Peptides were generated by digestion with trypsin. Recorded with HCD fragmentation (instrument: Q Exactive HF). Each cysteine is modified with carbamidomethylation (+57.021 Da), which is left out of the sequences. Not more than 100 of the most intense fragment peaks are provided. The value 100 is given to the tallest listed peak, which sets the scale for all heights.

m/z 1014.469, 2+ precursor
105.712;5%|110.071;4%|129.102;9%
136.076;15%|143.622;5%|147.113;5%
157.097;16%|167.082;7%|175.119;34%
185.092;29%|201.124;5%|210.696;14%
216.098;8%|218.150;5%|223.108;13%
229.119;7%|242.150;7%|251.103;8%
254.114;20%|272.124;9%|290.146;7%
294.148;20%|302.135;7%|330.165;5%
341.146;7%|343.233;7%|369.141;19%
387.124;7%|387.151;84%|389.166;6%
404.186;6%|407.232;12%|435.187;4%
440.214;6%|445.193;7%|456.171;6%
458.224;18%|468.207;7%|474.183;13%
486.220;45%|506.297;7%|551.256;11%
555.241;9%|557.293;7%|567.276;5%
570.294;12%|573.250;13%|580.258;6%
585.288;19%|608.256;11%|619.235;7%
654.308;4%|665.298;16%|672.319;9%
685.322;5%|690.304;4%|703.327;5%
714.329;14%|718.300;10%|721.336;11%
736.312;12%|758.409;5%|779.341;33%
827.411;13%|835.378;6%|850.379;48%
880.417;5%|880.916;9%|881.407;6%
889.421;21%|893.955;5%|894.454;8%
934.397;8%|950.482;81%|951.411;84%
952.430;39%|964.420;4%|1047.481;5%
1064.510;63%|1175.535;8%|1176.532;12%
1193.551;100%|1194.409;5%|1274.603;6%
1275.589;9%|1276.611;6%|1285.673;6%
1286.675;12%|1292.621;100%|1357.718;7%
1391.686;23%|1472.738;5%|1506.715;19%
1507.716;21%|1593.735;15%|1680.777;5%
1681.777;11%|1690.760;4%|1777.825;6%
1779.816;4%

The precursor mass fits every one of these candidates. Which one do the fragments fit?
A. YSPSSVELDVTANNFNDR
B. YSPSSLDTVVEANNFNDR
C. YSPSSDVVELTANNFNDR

Best fit: C

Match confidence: confident, 99%
Matched peaks:
175.119 → y1
290.146 → y2
404.186 → y3
551.256 → y4
665.298 → y5
779.341 → y6
850.379 → y7
1064.510 → y9
1193.551 → y10
1292.621 → y11
1391.686 → y12
1506.715 → y13
1593.735 → y14
1680.777 → y15
1777.825 → y16
889.421 → y16 2+
251.103 → b2
435.187 → b4
736.312 → b7
835.378 → b8
964.420 → b9
934.397 → y8-NH3
1047.481 → y9-NH3
1175.535 → y10-H2O
1176.532 → y10-NH3
1274.603 → y11-H2O
1275.589 → y11-NH3
880.417 → y16-H2O 2+
619.235 → b6-H2O
718.300 → b7-H2O
223.108 → a2
157.097 → internal SP-CO
167.082 → internal SP-H2O
185.092 → internal SP
201.124 → internal VE-CO
229.119 → internal VE
254.114 → internal SPS-H2O
272.124 → internal SPS
302.135 → internal SDV
387.151 → internal PSSD
389.166 → internal SSDV
486.220 → internal PSSDV
585.288 → internal PSSDVV
136.076 → Imm-Y
880.916 → y16-H2O 2+ iso1
1507.716 → y13 iso1